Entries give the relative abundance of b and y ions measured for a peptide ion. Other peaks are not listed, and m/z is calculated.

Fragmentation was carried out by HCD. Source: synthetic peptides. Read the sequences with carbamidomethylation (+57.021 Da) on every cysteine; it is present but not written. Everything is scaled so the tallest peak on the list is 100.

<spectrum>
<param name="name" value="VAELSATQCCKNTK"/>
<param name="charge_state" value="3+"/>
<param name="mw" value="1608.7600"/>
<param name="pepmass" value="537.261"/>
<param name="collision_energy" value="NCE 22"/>
<mzs>171.1128 300.1554 413.2395 500.2715 520.2366 555.7552 599.2712 655.8132 720.3345 755.8531</mzs>
<intensities>23 10 3 1 4 8 37 32 100 46</intensities>
<label>"b2" "b3" "b4" "b5" "y8^2" "y9^2" "y10^2" "y11^2" "y12^2" "y13^2"</label>
</spectrum>

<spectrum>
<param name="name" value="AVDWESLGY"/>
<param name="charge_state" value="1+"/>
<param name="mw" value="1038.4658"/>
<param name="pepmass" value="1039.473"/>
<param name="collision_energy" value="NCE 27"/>
<mzs>171.1128 182.0812 239.1026 286.1397 352.1867 439.2187 472.2191 568.2613 601.2617 688.2937 754.3406 801.3777 858.3992 869.3676</mzs>
<intensities>12 8 23 70 12 16 57 16 100 92 13 45 29 2</intensities>
<label>"b2" "y1" "y2" "b3" "y3" "y4" "b4" "y5" "b5" "b6" "y6" "b7" "b8" "y7"</label>
</spectrum>

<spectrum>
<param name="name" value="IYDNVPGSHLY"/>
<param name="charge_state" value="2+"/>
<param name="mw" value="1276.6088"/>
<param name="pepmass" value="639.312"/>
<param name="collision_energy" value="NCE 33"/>
<mzs>182.0812 277.1547 295.1652 392.1816 432.2242 506.2245 519.2562 576.2776 605.2930 673.3304 772.3988 886.4418 983.4581 1001.4687 1164.5320</mzs>
<intensities>6 12 3 10 10 8 4 5 6 100 7 5 2 21 6</intensities>
<label>"y1" "b2" "y2" "b3" "y3" "b4" "y4" "y5" "b5" "y6" "y7" "y8" "b9" "y9" "y10"</label>
</spectrum>

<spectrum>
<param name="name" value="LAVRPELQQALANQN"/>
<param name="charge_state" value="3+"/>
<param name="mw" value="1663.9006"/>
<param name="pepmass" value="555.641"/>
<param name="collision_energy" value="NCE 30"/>
<mzs>133.0608 185.1284 261.1194 375.1623 390.2423 440.2980 446.1994 454.2716 518.3009 553.8195 559.2834 610.3615 630.3206 645.8801 666.3933 758.3792 766.9308 779.4774 907.5359 1035.5946 1106.6317 1219.7157 1290.7528</mzs>
<intensities>100 24 14 6 6 9 4 27 64 89 3 10 4 4 18 4 8 29 25 7 21 2 3</intensities>
<label>"y1" "b2" "y2" "y3" "b7^2" "b4" "y4" "b8^2" "b9^2" "b10^2" "y5" "b11^2" "y6" "b12^2" "b6" "y7" "b14^2" "b7" "b8" "b9" "b10" "b11" "b12"</label>
</spectrum>

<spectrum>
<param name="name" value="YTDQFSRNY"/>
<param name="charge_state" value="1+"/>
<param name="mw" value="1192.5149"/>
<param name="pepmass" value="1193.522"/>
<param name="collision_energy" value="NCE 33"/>
<mzs>265.1183 296.1241 380.1452 452.2252 508.2038 539.2573 655.2722 686.3256 742.3043 814.3842 898.4053 929.4112 1012.4483 1030.4589</mzs>
<intensities>6 3 5 3 11 5 7 6 2 100 18 7 11 54</intensities>
<label>"b2" "y2" "b3" "y3" "b4" "y4" "b5" "y5" "b6" "y6" "b7" "y7" "b8" "y8"</label>
</spectrum>